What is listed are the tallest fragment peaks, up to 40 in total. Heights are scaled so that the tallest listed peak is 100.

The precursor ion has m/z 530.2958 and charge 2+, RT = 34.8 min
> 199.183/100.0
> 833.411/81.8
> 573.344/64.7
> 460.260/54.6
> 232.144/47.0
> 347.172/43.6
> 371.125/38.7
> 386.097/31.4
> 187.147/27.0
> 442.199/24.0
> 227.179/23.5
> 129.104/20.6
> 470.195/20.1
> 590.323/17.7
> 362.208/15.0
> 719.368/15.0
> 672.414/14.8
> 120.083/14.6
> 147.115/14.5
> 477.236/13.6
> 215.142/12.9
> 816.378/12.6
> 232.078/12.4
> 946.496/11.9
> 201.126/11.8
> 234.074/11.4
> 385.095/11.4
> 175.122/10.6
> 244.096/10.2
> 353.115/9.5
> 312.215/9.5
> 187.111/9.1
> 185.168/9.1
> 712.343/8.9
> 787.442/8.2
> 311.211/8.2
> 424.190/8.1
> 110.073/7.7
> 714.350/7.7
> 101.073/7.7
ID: LINELDSQK (confidence 0.99)
Modifications: none | Formula: C45H78N12O17 | Calculated monoisotopic mass: 1058.5608 Da | Error: +15.3 ppm | Explained intensity: 38% | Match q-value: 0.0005 | Observed mass: 1058.577 Da | Order not shown by the fragments: S7-Q8
What each peak is: a2 199.183, y7 833.411, b2 227.179, y1-H2O 129.104, y5 590.323, y3 362.208, y6 719.368, y1 147.115, y4 477.236, y7-NH3 816.378, y8 946.496, imm Q 101.073

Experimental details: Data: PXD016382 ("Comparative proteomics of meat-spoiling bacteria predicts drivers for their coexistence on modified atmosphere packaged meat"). The sample was digested using trypsin. Data were collected with HCD fragmentation on Q Exactive HF-X.